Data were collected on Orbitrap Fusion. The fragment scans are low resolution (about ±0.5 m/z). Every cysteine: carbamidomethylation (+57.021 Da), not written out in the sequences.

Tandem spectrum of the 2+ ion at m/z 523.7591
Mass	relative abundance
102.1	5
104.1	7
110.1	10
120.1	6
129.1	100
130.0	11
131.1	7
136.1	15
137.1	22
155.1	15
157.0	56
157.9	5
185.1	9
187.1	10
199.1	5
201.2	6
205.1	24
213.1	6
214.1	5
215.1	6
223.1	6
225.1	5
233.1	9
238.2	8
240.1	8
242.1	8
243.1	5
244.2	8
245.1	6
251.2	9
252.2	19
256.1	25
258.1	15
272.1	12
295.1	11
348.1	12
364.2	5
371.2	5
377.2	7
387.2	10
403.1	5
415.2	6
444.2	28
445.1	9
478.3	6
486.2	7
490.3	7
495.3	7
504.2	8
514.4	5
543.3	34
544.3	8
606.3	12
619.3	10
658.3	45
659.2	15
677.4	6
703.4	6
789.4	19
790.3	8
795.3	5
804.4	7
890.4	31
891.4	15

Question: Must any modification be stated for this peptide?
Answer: Yes. To report: a heavy SILAC label on K10.

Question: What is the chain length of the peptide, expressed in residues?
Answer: Residue count: 10.

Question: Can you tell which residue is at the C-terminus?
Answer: Lysine, symbol K.

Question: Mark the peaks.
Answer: y1 155.1; y2 256.1; y3 387.2; y4 444.2; y5 543.3; y5(2+) 272.1; y6 658.3; y7 789.4; y8 890.4; y9(2+) 495.3; b2 157.0; b3 258.1; b5 504.2; y1-H2O 137.1; y2-H2O 238.2; b3-H2O 240.1; b4-H2O 371.2; b5-H2O 486.2; a2 129.1; M immonium 104.1; y4 isotope 445.1; y5 isotope 544.3; y6 isotope 659.2; y7 isotope 790.3; y8 isotope 891.4

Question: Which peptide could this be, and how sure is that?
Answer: GVTMDVGMTK[Label:13C(6)15N(2)] 99%

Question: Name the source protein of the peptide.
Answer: HBS1-like protein (HBS1L, Q9Y450), residues 323 to 332.

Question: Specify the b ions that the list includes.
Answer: b2, b3 and b5.